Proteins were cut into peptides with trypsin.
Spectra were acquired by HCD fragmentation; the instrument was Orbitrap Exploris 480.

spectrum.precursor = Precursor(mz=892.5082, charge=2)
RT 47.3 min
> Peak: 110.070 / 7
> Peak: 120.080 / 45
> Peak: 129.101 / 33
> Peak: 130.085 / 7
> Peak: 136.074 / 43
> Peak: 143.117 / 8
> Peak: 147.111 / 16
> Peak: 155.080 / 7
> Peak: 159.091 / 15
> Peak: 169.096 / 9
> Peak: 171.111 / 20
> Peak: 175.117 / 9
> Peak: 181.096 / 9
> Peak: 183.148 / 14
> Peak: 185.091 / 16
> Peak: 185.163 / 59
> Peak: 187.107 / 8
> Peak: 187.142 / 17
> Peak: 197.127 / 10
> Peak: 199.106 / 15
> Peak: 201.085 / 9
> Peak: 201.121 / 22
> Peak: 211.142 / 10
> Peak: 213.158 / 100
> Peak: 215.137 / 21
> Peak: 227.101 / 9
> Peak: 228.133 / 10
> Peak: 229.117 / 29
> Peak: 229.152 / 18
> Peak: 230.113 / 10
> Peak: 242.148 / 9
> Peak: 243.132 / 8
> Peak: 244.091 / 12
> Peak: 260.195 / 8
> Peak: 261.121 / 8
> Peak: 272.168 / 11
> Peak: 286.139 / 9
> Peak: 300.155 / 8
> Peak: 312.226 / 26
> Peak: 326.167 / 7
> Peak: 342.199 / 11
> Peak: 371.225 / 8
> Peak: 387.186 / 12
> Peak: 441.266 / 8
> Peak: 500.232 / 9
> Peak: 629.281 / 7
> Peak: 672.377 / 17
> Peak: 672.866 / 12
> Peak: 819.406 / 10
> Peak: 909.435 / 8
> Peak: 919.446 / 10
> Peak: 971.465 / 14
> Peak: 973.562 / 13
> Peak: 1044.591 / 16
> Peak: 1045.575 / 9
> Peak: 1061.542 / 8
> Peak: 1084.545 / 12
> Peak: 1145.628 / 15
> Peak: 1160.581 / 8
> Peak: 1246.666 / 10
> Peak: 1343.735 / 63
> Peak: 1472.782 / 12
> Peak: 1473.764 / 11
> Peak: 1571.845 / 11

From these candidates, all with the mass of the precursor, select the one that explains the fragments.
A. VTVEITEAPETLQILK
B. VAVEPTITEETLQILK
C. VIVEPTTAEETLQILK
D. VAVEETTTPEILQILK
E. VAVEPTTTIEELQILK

VIVEPTTAEETLQILK, labeled C.

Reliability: 99%
Peaks accounted for: 129.101 y1-H2O, 130.085 y1-NH3, 147.111 y1, 185.163 a2, 213.158 b2, 260.195 y2, 300.155 int. PTT, 312.226 b3, 326.167 int. VEP, 342.199 int. IVE, 441.266 b4, 500.232 int. PTTAE, 672.377 y12 2+, 973.562 y8, 1044.591 y9, 1145.628 y10, 1246.666 y11, 1343.735 y12, 1472.782 y13, 1571.845 y14